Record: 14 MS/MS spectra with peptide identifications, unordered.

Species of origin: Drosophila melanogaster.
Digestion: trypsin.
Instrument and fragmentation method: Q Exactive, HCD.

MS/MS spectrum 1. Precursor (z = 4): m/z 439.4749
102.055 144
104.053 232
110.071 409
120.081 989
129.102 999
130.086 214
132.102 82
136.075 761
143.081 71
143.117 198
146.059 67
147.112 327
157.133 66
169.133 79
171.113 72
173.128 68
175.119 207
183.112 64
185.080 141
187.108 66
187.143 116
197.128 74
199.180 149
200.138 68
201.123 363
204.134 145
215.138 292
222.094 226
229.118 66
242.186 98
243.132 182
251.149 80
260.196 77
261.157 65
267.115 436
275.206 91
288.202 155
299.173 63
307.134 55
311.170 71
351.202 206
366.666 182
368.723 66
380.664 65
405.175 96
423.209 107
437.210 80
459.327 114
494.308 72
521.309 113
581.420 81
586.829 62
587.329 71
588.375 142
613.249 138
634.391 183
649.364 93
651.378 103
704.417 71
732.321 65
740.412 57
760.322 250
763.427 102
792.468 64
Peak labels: 147.112 is y1 +K, 275.206 is y2 +K, 459.327 is y4 +AL, 588.375 is y5 +E, 129.102 is y1-H2O, 130.086 is y1-NH3, 760.322 is b6-H2O, 380.664 is b6-H2O(2+), 732.321 is b12-NH3(2+), 267.115 is a2, 102.055 is E immonium, 104.053 is M immonium, 120.081 is F immonium, 136.075 is Y immonium
Interpretation: MYPDRDEFLEALKK
Reliability: 0.90
Monoisotopic mass: 1753.8709 Da
Precursor error: -0.2 ppm
Explained intensity: 45%
Bond coverage: 4 of 13
Organism: Drosophila melanogaster

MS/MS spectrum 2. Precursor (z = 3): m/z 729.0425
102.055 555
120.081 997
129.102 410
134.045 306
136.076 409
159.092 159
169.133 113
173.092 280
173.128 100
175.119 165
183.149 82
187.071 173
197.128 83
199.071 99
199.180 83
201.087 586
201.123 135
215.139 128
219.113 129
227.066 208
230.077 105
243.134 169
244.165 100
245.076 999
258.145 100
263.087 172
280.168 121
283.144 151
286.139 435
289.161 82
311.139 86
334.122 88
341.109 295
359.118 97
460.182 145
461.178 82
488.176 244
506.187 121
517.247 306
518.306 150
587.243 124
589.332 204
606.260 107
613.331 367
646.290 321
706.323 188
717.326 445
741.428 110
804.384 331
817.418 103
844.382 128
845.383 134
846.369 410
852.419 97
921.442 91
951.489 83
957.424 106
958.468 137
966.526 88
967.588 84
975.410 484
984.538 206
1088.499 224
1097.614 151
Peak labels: 175.119 is y1 +R, 289.161 is y2 +N, 517.247 is y4 +NN, 646.290 is y5 +E, 717.326 is y6 +A, 846.369 is y7 +E, 975.410 is y8 +E, 1088.499 is y9 +L, 984.538 is b10, 1097.614 is b11 +L, 966.526 is b10-H2O, 102.055 is E immonium
Interpretation: VKDLDALGTALLEEAENNNR
Reliability: 0.90
Monoisotopic mass: 2184.1022 Da
Precursor error: +1.6 ppm
Explained intensity: 25%
Bond coverage: 9 of 19
Organism: Drosophila melanogaster

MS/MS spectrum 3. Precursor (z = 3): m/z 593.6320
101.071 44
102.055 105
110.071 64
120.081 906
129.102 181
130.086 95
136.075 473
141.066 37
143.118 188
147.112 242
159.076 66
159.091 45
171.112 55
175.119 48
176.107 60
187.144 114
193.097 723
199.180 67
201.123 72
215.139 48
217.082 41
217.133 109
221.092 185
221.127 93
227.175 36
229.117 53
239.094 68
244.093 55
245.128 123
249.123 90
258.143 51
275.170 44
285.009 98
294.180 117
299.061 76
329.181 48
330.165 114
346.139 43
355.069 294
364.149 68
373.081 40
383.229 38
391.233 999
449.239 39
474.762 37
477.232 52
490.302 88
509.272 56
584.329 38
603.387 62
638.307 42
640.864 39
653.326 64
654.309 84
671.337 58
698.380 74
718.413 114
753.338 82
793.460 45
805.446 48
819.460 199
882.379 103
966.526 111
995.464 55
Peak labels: 147.112 is y1 +K, 275.170 is y2 +Q, 509.272 is y4 +SF, 638.307 is y5 +E, 753.338 is y6 +D, 882.379 is y7 +E, 995.464 is y8 +L, 329.181 is b3 +QSL, 671.337 is b6 +VNE, 129.102 is y1-H2O, 130.086 is y1-NH3, 258.143 is y2-NH3, 653.326 is b6-H2O, 654.309 is b6-NH3, 101.071 is a1, 346.139 is internal ESF-H2O, 364.149 is internal ESF, 102.055 is E immonium, 120.081 is F immonium
Interpretation: QSLVNELLEDESFQK
Reliability: 0.99
Monoisotopic mass: 1777.8734 Da
Precursor error: +0.4 ppm
Explained intensity: 30%
Bond coverage: 9 of 14
Organism: Drosophila melanogaster

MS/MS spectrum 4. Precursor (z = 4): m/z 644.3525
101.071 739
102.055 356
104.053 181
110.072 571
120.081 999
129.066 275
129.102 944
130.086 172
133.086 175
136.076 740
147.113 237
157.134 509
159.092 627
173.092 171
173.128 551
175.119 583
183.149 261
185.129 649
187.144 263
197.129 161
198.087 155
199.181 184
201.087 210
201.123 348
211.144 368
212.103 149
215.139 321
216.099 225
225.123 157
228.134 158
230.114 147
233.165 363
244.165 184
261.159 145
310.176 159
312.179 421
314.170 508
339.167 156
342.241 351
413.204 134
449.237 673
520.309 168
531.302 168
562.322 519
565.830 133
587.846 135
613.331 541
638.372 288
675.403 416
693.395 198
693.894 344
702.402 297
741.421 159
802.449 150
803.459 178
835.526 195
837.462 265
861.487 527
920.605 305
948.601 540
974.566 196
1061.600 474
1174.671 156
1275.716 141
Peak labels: 175.119 is y1 +R, 312.179 is y2 +H, 449.237 is y3 +H, 225.123 is y3(2+), 562.322 is y4 +I, 675.403 is y5 +L, 861.487 is y6 +W, 974.566 is y7 +L, 1061.600 is y8 +S, 531.302 is y8(2+), 1174.671 is y9 +L, 587.846 is y9(2+), 1275.716 is y10 +T, 638.372 is y10(2+), 702.402 is y11(2+) +Q, 802.449 is y13(2+) +SI, 185.129 is b2 +LA, 314.170 is b3 +E, 693.395 is y11-H2O(2+), 693.894 is y11-NH3(2+), 157.134 is a2, 173.092 is internal AE-CO, 173.128 is internal SI-CO, 187.144 is internal TL-CO, 197.129 is internal TL-H2O, 198.087 is internal SQ-H2O, 201.087 is internal AE, 201.123 is internal SI, 212.103 is internal QT-H2O, 215.139 is internal TL, 216.099 is internal SQ, 228.134 is internal LN, 230.114 is internal QT, 101.071 is Q immonium, 102.055 is E immonium, 110.072 is H immonium, 159.092 is W immonium
Interpretation: LAELNSSQQSIQTLSLWLIHHR
Reliability: 0.99
Monoisotopic mass: 2573.3714 Da
Precursor error: +3.7 ppm
Explained intensity: 60%
Bond coverage: 14 of 21

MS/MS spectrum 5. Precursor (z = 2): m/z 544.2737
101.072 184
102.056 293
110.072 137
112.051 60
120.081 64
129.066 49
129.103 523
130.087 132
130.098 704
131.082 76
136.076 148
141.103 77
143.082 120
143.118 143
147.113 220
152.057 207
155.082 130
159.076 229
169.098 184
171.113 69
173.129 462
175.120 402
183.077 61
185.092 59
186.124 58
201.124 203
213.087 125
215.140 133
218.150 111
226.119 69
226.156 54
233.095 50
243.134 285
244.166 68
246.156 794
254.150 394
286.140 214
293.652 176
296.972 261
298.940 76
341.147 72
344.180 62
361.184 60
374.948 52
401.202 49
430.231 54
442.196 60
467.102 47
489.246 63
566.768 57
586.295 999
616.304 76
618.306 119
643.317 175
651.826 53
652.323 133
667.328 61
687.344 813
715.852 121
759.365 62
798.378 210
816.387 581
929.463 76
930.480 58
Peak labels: 175.120 is y1 +R, 246.156 is y2 +A, 361.184 is y3 +D, 489.246 is y4 +Q, 586.295 is y5 +P, 293.652 is y5(2+), 687.344 is y6 +T, 344.180 is y6(2+), 816.387 is y7 +E, 929.463 is y8 +L, 159.076 is b2 +AS, 401.202 is b4 +LE, 798.378 is y7-H2O, 254.150 is b3-H2O, 131.082 is a2, 244.166 is a3, 173.129 is internal SL-CO, 201.124 is internal SL, 215.140 is internal LE-CO, 226.119 is internal PQ, 243.134 is internal LE, 341.147 is internal PQD, 442.196 is internal TPQD, 101.072 is Q immonium, 102.056 is E immonium
Interpretation: ASLETPQDAR
Reliability: 0.99
Monoisotopic mass: 1086.5306 Da
Precursor error: +2.1 ppm
Explained intensity: 57%
Bond coverage: 8 of 9
Organism: Drosophila melanogaster

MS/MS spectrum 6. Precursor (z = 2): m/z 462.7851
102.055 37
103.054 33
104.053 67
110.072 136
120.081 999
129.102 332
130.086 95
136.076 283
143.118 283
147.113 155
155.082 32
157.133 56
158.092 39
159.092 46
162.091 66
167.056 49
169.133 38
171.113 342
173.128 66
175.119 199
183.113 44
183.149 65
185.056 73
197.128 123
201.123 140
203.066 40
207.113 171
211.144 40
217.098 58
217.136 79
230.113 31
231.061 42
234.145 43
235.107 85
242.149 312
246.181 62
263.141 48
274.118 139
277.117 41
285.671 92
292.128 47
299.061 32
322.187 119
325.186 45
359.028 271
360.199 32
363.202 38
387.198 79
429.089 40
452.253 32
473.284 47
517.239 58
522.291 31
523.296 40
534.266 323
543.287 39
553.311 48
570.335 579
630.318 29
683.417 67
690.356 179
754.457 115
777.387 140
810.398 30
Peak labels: 175.119 is y1 +R, 360.199 is y3 +NA, 473.284 is y4 +L, 570.335 is y5 +P, 285.671 is y5(2+), 683.417 is y6 +L, 754.457 is y7 +A, 171.113 is b2 +GL, 242.149 is b3 +A, 158.092 is y1-NH3, 553.311 is y5-NH3, 143.118 is a2, 325.186 is internal PLN
Interpretation: GLALPLNAR
Reliability: 0.99
Monoisotopic mass: 923.5553 Da
Precursor error: +0.4 ppm
Explained intensity: 29%
Bond coverage: 6 of 8
Organism: Drosophila melanogaster

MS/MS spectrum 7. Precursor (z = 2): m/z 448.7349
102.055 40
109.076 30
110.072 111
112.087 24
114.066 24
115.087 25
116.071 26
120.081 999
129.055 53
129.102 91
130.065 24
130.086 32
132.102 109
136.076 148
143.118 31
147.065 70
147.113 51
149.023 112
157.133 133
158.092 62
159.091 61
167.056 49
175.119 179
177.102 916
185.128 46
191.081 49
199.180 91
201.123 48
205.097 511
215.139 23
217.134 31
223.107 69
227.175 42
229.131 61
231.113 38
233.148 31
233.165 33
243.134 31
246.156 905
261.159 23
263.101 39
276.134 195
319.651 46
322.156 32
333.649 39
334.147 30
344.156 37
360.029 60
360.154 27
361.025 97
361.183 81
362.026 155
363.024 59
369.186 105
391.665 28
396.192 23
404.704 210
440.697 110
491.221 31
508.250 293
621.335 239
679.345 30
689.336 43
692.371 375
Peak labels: 175.119 is y1 +R, 246.156 is y2 +A, 361.183 is y3 +D, 508.250 is y4 +F, 621.335 is y5 +L, 692.371 is y6 +A, 205.097 is b2 +GF, 276.134 is b3 +A, 158.092 is y1-NH3, 229.131 is y2-NH3, 344.156 is y3-NH3, 491.221 is y4-NH3, 177.102 is a2, 157.133 is internal AL-CO, 185.128 is internal AL, 233.165 is internal LF-CO, 261.159 is internal LF, 263.101 is internal FD, 112.087 is R-NH3 immonium, 120.081 is F immonium
Interpretation: GFALFDAR
Reliability: 0.99
Monoisotopic mass: 895.4552 Da
Precursor error: +0.1 ppm
Explained intensity: 66%
Bond coverage: 6 of 7
Organism: Drosophila melanogaster

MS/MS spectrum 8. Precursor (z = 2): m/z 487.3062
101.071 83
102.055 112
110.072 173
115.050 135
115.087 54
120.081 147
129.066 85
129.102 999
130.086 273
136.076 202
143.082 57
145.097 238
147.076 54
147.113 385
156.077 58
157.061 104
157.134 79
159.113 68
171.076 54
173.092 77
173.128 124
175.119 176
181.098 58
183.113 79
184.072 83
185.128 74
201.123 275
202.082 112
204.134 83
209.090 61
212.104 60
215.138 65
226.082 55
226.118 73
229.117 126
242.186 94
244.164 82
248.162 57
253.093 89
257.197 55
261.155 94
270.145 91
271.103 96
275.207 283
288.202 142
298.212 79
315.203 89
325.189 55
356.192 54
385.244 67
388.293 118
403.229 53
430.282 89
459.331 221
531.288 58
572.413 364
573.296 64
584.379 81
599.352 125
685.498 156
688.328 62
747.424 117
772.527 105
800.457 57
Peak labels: 147.113 is y1 +K, 275.207 is y2 +K, 388.293 is y3 +I, 459.331 is y4 +A, 572.413 is y5 +L, 685.498 is y6 +L, 772.527 is y7 +S, 430.282 is y8(2+) +S, 115.050 is b2 +GG, 202.082 is b3 +S, 129.102 is y1-H2O, 130.086 is y1-NH3, 257.197 is y2-H2O, 184.072 is b3-H2O, 271.103 is b4-H2O, 298.212 is internal LLA, 385.244 is internal SLLA
Interpretation: GGSSLLAIKK
Reliability: 0.99
Monoisotopic mass: 972.5968 Da
Precursor error: +1.1 ppm
Explained intensity: 45%
Bond coverage: 8 of 9

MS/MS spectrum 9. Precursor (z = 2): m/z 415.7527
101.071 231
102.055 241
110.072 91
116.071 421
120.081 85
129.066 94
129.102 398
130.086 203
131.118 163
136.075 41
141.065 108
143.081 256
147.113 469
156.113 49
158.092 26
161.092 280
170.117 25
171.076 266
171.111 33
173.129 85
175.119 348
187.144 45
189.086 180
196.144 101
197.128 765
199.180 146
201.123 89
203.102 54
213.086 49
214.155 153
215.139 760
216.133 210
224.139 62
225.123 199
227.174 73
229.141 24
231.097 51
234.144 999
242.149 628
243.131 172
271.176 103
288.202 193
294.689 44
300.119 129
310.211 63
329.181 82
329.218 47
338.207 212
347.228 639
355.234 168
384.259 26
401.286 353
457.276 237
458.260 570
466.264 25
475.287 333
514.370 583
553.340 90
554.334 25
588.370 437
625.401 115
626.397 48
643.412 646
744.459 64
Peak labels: 147.113 is y1 +K, 234.144 is y2 +S, 347.228 is y3 +I, 475.287 is y4 +Q, 588.370 is y5 +L, 294.689 is y5(2+), 243.131 is b2 +EL, 129.102 is y1-H2O, 130.086 is y1-NH3, 216.133 is y2-H2O, 329.218 is y3-H2O, 457.276 is y4-H2O, 458.260 is y4-NH3, 229.141 is y4-H2O(2+), 225.123 is b2-H2O, 338.207 is b3-H2O, 466.264 is b4-H2O, 102.055 is a1, 215.139 is a2, 173.129 is internal IS-CO, 199.180 is internal LL-CO, 201.123 is internal IS, 214.155 is internal LQ-CO, 227.174 is internal LL, 242.149 is internal LQ, 329.181 is internal QIS, 355.234 is internal LLQ, 101.071 is Q immonium
Interpretation: ELLQISK
Reliability: 0.95
Monoisotopic mass: 829.4909 Da
Precursor error: -0.1 ppm
Explained intensity: 57%
Bond coverage: 5 of 6
Organism: Drosophila melanogaster

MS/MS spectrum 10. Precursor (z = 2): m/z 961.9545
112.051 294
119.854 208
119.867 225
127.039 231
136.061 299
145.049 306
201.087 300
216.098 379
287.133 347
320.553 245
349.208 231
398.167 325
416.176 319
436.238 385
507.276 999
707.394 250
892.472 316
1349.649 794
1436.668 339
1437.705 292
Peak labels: 349.208 is y3 +TTK, 436.238 is y4 +S, 507.276 is y5 +A, 707.394 is y7 +TV, 892.472 is y9 +NA, 1349.649 is y14, 216.098 is b3 +SGA, 287.133 is b4 +A, 416.176 is b5 +E, 398.167 is b5-H2O, 201.087 is internal AE
Interpretation: SGAAEASGSGQQNATVASTTK
Reliability: 0.90
Monoisotopic mass: 1921.8977 Da
Precursor error: -1.7 ppm
Explained intensity: 66%
Bond coverage: 9 of 20
Organism: Drosophila melanogaster

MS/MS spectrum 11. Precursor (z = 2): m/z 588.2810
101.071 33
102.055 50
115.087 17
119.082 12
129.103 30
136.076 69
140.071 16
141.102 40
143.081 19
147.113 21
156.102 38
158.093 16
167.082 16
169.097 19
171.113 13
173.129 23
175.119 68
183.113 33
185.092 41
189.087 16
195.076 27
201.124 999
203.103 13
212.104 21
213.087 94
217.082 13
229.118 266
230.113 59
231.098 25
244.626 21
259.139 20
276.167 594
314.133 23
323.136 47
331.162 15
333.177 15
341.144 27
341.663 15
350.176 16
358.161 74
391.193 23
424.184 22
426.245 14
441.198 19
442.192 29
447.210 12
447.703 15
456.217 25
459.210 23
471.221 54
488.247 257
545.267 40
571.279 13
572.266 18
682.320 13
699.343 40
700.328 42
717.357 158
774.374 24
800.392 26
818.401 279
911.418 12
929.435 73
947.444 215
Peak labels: 175.119 is y1 +R, 276.167 is y2 +T, 391.193 is y3 +D, 488.247 is y4 +P, 717.357 is y6 +QT, 818.401 is y7 +T, 947.444 is y8 +E, 229.118 is b2 +DI, 358.161 is b3 +E, 459.210 is b4 +T, 158.093 is y1-NH3, 259.139 is y2-NH3, 471.221 is y4-NH3, 571.279 is y5-H2O, 572.266 is y5-NH3, 699.343 is y6-H2O, 700.328 is y6-NH3, 350.176 is y6-H2O(2+), 800.392 is y7-H2O, 929.435 is y8-H2O, 441.198 is b4-H2O, 201.124 is a2, 185.092 is internal PD-CO, 189.087 is internal DT-CO, 203.103 is internal ET-CO, 212.104 is internal TQ-H2O, 213.087 is internal PD, 217.082 is internal DT, 230.113 is internal TQ, 231.098 is internal ET, 314.133 is internal TPD, 331.162 is internal TQT, 442.192 is internal QTPD, 101.071 is Q immonium, 102.055 is E immonium
Interpretation: DIETQTPDTR
Reliability: 0.99
Monoisotopic mass: 1174.5466 Da
Precursor error: +0.7 ppm
Explained intensity: 84%
Bond coverage: 7 of 9
Organism: Drosophila melanogaster

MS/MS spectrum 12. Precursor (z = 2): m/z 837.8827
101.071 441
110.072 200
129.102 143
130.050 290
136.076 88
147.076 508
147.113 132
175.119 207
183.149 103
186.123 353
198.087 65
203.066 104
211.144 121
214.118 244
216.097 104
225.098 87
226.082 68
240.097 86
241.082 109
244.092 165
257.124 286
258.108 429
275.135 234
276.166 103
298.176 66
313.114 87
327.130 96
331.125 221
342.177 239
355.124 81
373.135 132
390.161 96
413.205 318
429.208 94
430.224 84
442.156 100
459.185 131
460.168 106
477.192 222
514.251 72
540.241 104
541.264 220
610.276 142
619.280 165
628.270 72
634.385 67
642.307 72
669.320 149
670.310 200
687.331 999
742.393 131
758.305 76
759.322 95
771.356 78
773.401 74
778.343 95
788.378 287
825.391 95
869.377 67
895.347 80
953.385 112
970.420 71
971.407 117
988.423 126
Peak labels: 147.076 is y1 +Q, 275.135 is y2 +Q, 390.161 is y3 +D, 477.192 is y4 +S, 687.331 is y6 +PL, 788.378 is y7 +T, 214.118 is b2 +NV, 342.177 is b3 +Q, 429.208 is b4 +S, 759.322 is b7 +ENS, 988.423 is b9 +QT, 130.050 is y1-NH3, 257.124 is y2-H2O, 258.108 is y2-NH3, 373.135 is y3-NH3, 459.185 is y4-H2O, 460.168 is y4-NH3, 669.320 is y6-H2O, 670.310 is y6-NH3, 771.356 is y7-NH3, 540.241 is b5-H2O, 869.377 is b8-H2O, 970.420 is b9-H2O, 971.407 is b9-NH3, 186.123 is a2, 183.149 is internal PL-CO, 198.087 is internal QS-H2O, 203.066 is internal SD, 211.144 is internal PL, 216.097 is internal QS, 226.082 is internal EN-H2O, 244.092 is internal EN, 298.176 is internal PLS, 313.114 is internal SEN-H2O, 331.125 is internal SEN, 413.205 is internal PLSD, 541.264 is internal PLSDQ, 101.071 is Q immonium
Interpretation: NVQSENSQTPLSDQQ
Reliability: 0.99
Monoisotopic mass: 1673.7493 Da
Precursor error: +0.9 ppm
Explained intensity: 74%
Bond coverage: 10 of 14

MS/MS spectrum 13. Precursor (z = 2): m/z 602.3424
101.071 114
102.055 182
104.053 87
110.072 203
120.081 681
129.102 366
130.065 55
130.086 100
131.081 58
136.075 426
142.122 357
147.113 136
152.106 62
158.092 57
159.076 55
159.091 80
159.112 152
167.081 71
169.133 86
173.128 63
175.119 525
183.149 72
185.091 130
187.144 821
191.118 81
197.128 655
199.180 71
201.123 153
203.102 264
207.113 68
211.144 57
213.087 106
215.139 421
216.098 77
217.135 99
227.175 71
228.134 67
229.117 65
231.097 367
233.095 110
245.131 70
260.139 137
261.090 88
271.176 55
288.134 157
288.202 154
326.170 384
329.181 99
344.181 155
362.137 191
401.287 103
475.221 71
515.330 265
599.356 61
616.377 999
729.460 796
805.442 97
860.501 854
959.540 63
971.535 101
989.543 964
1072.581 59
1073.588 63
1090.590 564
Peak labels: 175.119 is y1 +R, 288.202 is y2 +L, 401.287 is y3 +L, 515.330 is y4 +N, 616.377 is y5 +T, 729.460 is y6 +L, 860.501 is y7 +M, 989.543 is y8 +E, 1090.590 is y9 +T, 215.139 is b2 +IT, 344.181 is b3 +E, 475.221 is b4 +M, 158.092 is y1-NH3, 271.176 is y2-NH3, 599.356 is y5-NH3, 971.535 is y8-H2O, 1072.581 is y9-H2O, 197.128 is b2-H2O, 326.170 is b3-H2O, 187.144 is a2, 199.180 is internal LL-CO, 203.102 is internal TE-CO, 213.087 is internal TE-H2O, 216.098 is internal TN, 217.135 is internal ML-CO, 227.175 is internal LL, 228.134 is internal NL, 231.097 is internal TE, 233.095 is internal EM-CO, 245.131 is internal ML, 261.090 is internal EM, 329.181 is internal LTN, 362.137 is internal TEM, 102.055 is E immonium, 104.053 is M immonium, 1073.588 is y9-H2O+i
Interpretation: ITEMLTNLLR
Reliability: 0.99
Monoisotopic mass: 1202.6693 Da
Precursor error: +0.8 ppm
Explained intensity: 71%
Bond coverage: 9 of 9
Organism: Drosophila melanogaster

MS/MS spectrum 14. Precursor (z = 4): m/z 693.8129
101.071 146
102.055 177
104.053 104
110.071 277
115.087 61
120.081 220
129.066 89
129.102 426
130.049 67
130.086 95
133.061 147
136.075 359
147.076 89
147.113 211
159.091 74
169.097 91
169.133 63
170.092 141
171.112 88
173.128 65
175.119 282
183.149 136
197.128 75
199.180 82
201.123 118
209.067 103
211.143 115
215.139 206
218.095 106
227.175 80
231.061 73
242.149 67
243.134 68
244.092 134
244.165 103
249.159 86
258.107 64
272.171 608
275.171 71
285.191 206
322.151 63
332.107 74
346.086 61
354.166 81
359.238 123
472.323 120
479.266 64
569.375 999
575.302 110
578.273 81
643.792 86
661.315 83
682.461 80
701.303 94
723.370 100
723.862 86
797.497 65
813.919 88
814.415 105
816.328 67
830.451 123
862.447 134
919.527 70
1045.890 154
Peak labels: 175.119 is y1 +R, 359.238 is y3 +LA, 472.323 is y4 +L, 569.375 is y5 +P, 285.191 is y5(2+), 682.461 is y6 +I, 797.497 is y7 +D, 578.273 is b11(2+), 643.792 is b12(2+) +M, 701.303 is b13(2+) +D, 1045.890 is b19(2+), 120.081 is b2-H2O(2+), 346.086 is internal DDD, 101.071 is Q immonium, 102.055 is E immonium, 104.053 is M immonium
Interpretation: KQEATDRPDGGMDNDDDDDIPLLAR
Reliability: 0.90
Monoisotopic mass: 2771.2304 Da
Precursor error: -2.9 ppm
Explained intensity: 34%
Bond coverage: 9 of 24
Organism: Drosophila melanogaster